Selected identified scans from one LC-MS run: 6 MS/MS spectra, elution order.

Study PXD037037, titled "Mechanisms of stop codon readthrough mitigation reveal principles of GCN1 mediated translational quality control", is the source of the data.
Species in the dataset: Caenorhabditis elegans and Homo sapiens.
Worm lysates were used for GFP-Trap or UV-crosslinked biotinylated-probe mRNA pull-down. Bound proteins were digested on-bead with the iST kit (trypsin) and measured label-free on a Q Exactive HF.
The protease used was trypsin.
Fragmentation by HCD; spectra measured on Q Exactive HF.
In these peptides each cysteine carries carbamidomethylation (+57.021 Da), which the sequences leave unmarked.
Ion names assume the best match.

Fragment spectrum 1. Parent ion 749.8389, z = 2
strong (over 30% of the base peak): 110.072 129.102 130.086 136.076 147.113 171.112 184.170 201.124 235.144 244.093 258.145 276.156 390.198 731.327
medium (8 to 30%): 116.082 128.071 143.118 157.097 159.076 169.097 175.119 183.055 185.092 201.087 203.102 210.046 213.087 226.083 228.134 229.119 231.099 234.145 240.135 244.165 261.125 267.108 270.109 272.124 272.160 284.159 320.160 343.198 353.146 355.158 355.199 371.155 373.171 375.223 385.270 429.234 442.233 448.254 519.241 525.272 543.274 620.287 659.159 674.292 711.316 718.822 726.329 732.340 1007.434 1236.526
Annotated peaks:
147.113,y1+
276.156,y2+
1007.434,y9+
1236.526,y12+
320.160,b3+
129.102,y1-H2O+
130.086,y1-NH3+
258.145,y2-H2O+
373.171,y3-H2O+
235.144,a2+
136.076,Imm-Y
Putative peptide: VYGATSENATNDEK (0.90)
Mods: none
Molecular formula: C61H95N17O27
Monoisotopic mass: 1497.6583 Da
Precursor neutral mass: 1497.663 Da
Stretches of unproven order: V1-Y2, A4-T5, S6-D12

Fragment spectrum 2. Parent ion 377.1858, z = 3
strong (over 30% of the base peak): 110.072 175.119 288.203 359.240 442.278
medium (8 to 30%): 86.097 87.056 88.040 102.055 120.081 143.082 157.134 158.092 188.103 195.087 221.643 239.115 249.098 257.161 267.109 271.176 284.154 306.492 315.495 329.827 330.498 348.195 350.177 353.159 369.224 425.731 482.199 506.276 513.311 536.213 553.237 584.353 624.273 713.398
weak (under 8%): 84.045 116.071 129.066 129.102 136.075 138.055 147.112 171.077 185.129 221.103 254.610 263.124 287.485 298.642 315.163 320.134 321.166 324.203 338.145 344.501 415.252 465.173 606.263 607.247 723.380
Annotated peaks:
175.119,y1+
288.203,y2+
359.240,y3+
506.276,y4+
353.159,b3+
482.199,b4+
553.237,b5+
624.273,b6+
158.092,y1-NH3+
271.176,y2-NH3+
442.278,y4-CH4SO+
513.311,y5-CH4SO+
584.353,y6-CH4SO+
713.398,y7-CH4SO+
465.173,b4-NH3+
536.213,b5-NH3+
606.263,b6-H2O+
607.247,b6-NH3+
87.056,a1+
188.103,a2+
143.082,AA internal
157.134,AL-CO internal
185.129,AL internal
221.103,TH-H2O internal
239.115,TH internal
249.098,HE-H2O internal
267.109,HE internal
320.134,HEA-H2O internal
338.145,HEA internal
84.045,Imm-E-H2O
86.097,Imm-L/I
102.055,Imm-E
110.072,Imm-H
Putative peptide: NTHEAAM[+15.9949]ALR (0.99)
Mods: oxidation on M7
Molecular formula: C45H76N16O16S
Monoisotopic mass: 1128.5346 Da
Precursor neutral mass: 1128.536 Da
Stretches of unproven order: N1-H3

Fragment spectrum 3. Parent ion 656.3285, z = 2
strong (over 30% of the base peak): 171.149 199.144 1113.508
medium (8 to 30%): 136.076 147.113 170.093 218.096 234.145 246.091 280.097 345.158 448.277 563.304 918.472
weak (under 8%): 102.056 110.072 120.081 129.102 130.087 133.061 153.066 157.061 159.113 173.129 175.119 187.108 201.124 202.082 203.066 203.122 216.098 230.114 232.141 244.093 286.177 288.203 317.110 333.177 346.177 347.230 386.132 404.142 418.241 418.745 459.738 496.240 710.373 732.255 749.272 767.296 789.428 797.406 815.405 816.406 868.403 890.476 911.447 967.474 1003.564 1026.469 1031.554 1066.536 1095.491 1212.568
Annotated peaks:
147.113,y1+
234.145,y2+
347.230,y3+
448.277,y4+
563.304,y5+
710.373,y6+
797.406,y7+
911.447,y8+
1026.469,y9+
1113.508,y10+
1212.568,y11+
199.144,b2+
286.177,b3+
129.102,y1-H2O+
130.087,y1-NH3+
1095.491,y10-H2O+
171.149,a2+
159.113,VS-CO internal
173.129,LS-CO internal
187.108,VS internal
201.124,LS internal
202.082,NS internal
203.066,SD internal
317.110,SDN internal
404.142,SDNS internal
120.081,Imm-F
Putative peptide: VVSDNSFDTLSK (0.99)
Mods: none
Molecular formula: C56H90N14O22
Monoisotopic mass: 1310.6354 Da
Precursor neutral mass: 1310.642 Da
Stretches of unproven order: none
Looks chimeric with: NMVVGESVYGEK [z=2] - b2+ 246.091, y3+ 333.177, b3+ 345.158, y4+ 496.240, y8+ 868.403, y9+ 967.474, y10+ 1066.536

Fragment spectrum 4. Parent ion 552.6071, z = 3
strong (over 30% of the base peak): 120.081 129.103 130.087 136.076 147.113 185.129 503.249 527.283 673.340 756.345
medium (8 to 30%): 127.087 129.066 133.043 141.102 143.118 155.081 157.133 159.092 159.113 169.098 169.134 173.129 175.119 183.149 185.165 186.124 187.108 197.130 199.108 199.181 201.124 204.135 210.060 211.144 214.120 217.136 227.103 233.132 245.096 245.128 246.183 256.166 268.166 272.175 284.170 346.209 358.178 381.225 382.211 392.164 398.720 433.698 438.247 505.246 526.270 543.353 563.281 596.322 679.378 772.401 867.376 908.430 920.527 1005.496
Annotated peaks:
147.113,y1+
284.170,y2+
381.225,y3+
438.247,y4+
596.322,y6+
756.345,y7+
245.128,b2+
392.164,b3+
505.246,b4+
673.340,b6+
772.401,b7+
129.103,y1-H2O+
130.087,y1-NH3+
867.376,y8-NH3+
433.698,y8-H2O++
217.136,a2+
268.166,PAV internal
358.178,PM[+15.9949]L internal
526.270,PM[+15.9949]LPA internal
120.081,Imm-F
133.043,Imm-C(cam)
Putative peptide: FPM[+15.9949]LPAVQCGTGPHK (0.99)
Mods: oxidation on M3
Molecular formula: C73H114N20O20S2
Monoisotopic mass: 1654.7960 Da
Precursor neutral mass: 1654.799 Da
Stretches of unproven order: F1-P2, P5-A6, G10-T11
Looks chimeric with: LAAAVFSVAQK [z=2] - b2+ 185.129, b3+ 256.166, y3+ 346.209, y6+ 679.378, y9+ 920.527

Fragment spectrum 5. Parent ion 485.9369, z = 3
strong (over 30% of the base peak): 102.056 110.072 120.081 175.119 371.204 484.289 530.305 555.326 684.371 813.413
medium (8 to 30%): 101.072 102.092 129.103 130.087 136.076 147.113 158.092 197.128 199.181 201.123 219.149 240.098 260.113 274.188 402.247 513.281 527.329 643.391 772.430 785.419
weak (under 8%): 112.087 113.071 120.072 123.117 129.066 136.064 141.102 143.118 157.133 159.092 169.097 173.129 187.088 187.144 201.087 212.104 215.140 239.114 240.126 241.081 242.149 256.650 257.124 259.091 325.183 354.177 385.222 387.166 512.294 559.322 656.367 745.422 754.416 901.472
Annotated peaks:
175.119,y1+
274.188,y2+
402.247,y3+
530.305,y4+
643.391,y5+
772.430,y6+
901.472,y7+
371.204,b3+
484.289,b4+
555.326,b5+
684.371,b6+
813.413,b7+
158.092,y1-NH3+
385.222,y3-NH3+
512.294,y4-H2O+
513.281,y4-NH3+
754.416,y6-H2O+
120.081,b2-NH3++
354.177,b3-NH3+
527.329,a5+
785.419,a7+
201.087,AE internal
241.081,EE-H2O internal
242.149,IQ internal
257.124,QQ internal
259.091,EE internal
101.072,Imm-Q
102.056,Imm-E
112.087,Imm-R-NH3
Putative peptide: RVDLAEEIQQVR (0.99)
Mods: none
Molecular formula: C61H106N20O21
Monoisotopic mass: 1454.7841 Da
Precursor neutral mass: 1454.789 Da
Stretches of unproven order: R1-D3

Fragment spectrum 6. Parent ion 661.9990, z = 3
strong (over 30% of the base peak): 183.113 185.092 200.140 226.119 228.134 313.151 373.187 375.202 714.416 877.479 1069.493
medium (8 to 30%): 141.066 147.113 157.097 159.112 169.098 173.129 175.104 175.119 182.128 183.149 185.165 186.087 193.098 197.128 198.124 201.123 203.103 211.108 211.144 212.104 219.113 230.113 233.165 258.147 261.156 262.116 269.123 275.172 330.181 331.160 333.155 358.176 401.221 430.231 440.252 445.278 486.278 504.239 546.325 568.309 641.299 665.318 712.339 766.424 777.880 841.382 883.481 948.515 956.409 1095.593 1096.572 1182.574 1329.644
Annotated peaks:
147.113,y1+
261.156,y2+
375.202,y3+
504.239,y4+
641.299,y5+
712.339,y6+
841.382,y7+
956.409,y8+
1069.493,y9+
1182.574,y10+
1329.644,y11+
665.318,y11++
777.880,y13++
203.103,b2+
331.160,b3+
430.231,b4+
358.176,y3-NH3+
185.092,b2-H2O+
313.151,b3-H2O+
373.187,PQF internal
Putative peptide: TTQVPQFILDEAHENNK (0.99)
Mods: none
Molecular formula: C86H134N24O30
Monoisotopic mass: 1982.9698 Da
Precursor neutral mass: 1982.975 Da
Stretches of unproven order: P5-Q6
Looks chimeric with: LNFAYPATGLQK [z=2] - b2+ 228.134, y2+ 275.172, y4+ 445.278, y5+ 546.325, y7+ 714.416, y8+ 877.479, y9+ 948.515